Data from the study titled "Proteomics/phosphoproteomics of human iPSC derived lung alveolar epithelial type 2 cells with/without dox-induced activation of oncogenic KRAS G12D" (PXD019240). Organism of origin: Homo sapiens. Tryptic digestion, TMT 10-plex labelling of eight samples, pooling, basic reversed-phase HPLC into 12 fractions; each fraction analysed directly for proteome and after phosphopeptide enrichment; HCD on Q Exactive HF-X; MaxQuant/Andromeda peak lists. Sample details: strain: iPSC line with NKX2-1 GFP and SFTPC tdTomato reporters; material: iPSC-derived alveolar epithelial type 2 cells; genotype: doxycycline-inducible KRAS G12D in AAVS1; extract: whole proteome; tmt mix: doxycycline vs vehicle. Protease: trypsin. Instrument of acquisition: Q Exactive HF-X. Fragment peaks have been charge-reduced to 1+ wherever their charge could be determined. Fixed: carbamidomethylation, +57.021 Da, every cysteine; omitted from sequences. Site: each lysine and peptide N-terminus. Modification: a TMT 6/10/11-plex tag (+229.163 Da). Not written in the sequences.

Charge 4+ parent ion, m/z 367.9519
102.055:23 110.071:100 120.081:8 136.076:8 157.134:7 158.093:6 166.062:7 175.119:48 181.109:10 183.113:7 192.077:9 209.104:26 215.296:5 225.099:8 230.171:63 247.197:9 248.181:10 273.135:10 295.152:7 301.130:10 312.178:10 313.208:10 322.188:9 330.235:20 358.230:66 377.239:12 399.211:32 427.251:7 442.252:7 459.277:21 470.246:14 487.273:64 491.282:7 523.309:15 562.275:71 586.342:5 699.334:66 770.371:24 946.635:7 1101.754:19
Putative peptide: QEVLAHYSHR, 99%
Modifications: only the fixed ones
Precursor mass error: -0.0 ppm
Cleavages seen: 9 of 9
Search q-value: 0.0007
Species: Homo sapiens
Assigned peaks:
imm(H)	110.071
y4	562.275
y5	699.334
b1	358.230
b2	487.273
tag ion	230.171
y1	175.119
y3	399.211
int AH	209.104
y6	770.371
imm(E)	102.055
a2	459.277
a1	330.235
b2-NH3	470.246
int AH-CO	181.109
int HY-CO	273.135
y2	312.178
int HY	301.130
int LAH	322.188
int SH	225.099
imm(Y)	136.076
y1-NH3	158.093
b3	586.342